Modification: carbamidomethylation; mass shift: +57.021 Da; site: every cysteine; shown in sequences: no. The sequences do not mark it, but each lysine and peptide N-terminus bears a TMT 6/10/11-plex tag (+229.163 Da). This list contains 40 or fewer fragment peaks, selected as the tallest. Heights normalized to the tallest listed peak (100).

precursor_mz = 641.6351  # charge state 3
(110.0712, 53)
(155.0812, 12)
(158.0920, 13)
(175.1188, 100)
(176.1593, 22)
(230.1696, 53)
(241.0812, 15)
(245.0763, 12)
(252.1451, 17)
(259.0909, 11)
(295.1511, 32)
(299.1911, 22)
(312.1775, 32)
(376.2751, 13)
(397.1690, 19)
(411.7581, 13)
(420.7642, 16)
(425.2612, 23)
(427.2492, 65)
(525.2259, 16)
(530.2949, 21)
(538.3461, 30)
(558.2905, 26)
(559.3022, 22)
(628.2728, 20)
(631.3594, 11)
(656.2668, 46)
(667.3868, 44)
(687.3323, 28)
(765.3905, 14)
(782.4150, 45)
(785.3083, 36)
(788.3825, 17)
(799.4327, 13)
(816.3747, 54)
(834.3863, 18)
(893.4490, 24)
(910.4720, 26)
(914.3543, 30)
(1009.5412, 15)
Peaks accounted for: 175.1188: y1 +R; 312.1775: y2 +H; 425.2612: y3 +I; 538.3461: y4 +L; 667.3868: y5 +E; 782.4150: y6 +D; 910.4720: y7 +Q; 1009.5412: y8 +V; 397.1690: b1 +S[Phospho]; 525.2259: b2 +Q; 656.2668: b3 +M; 785.3083: b4 +E; 914.3543: b5 +E; 158.0920: y1-17; 295.1511: y2-17; 765.3905: y6-17; 893.4490: y7-17; 427.2492: b2-98; 558.2905: b3-98; 687.3323: b4-98; 816.3747: b5-98; 628.2728: a3; 241.0812: internal-EE-18; 245.0763: internal-DE; 259.0909: internal-EE; 110.0712: immonium H; 230.1696: tag ion
Peptide call: S[Phospho]QMEEVQDELIHR
How sure: 0.99
PTMs: phosphorylation on S1; Precursor error: +1.4 ppm; Matched intensity: 80%; Cleavages seen: 12 of 12; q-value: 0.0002; Species: Homo sapiens

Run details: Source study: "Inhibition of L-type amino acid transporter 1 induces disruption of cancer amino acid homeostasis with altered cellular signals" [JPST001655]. Material from Homo sapiens was analysed. Recorded for this sample: material: biliary tract cancer cells; strain: KKU-100; time: 30 min; extract: Fe(III)-IMAC phosphopeptide enrichment. Cleaved with trypsin. Spectrometer: Q Exactive.